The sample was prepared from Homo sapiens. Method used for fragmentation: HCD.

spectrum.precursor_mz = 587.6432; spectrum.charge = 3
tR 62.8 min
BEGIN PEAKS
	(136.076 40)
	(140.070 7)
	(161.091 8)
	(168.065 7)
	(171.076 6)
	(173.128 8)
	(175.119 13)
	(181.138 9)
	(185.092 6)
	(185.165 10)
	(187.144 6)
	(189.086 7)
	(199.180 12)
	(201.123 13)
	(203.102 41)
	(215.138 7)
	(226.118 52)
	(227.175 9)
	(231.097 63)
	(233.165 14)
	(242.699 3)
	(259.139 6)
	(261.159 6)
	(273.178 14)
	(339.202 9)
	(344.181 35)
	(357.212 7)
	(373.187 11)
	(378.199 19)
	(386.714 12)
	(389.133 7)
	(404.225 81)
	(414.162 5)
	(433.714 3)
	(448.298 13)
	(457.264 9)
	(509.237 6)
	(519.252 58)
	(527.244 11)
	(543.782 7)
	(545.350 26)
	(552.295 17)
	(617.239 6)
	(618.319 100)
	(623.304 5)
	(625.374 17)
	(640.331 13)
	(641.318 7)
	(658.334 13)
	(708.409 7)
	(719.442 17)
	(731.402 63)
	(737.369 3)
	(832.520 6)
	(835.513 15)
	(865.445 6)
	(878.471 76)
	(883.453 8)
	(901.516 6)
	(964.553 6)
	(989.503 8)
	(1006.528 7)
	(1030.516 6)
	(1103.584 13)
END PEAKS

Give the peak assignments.
175.119 = y1; 404.225 = y4; 519.252 = y5; 618.319 = y6; 731.402 = y7; 878.471 = y8; 1006.528 = y9; 1103.584 = y10; 552.295 = y10²⁺; 231.097 = b2; 344.181 = b3; 457.264 = b4; 658.334 = b6; 883.453 = b8; 1030.516 = b9; 259.139 = y2-NH3; 989.503 = y9-NH3; 543.782 = y10-NH3²⁺; 640.331 = b6-H2O; 641.318 = b6-NH3; 865.445 = b8-H2O; 203.102 = a2; 173.128 = internal LS-CO; 199.180 = internal LL-CO; 201.123 = internal LS; 226.118 = internal PQ; 227.175 = internal LL; 233.165 = internal FI-CO; 261.159 = internal FI; 373.187 = internal PQF

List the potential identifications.
  TELLSNPQFIVDGATR: almost certain

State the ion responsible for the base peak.
Ion: y6. m/z: 618.319. Corresponds to the last 6 residues (VDGATR), charge 1+.

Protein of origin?
Calpain-1 catalytic subunit (CAPN1, P07384), residues 89 to 104.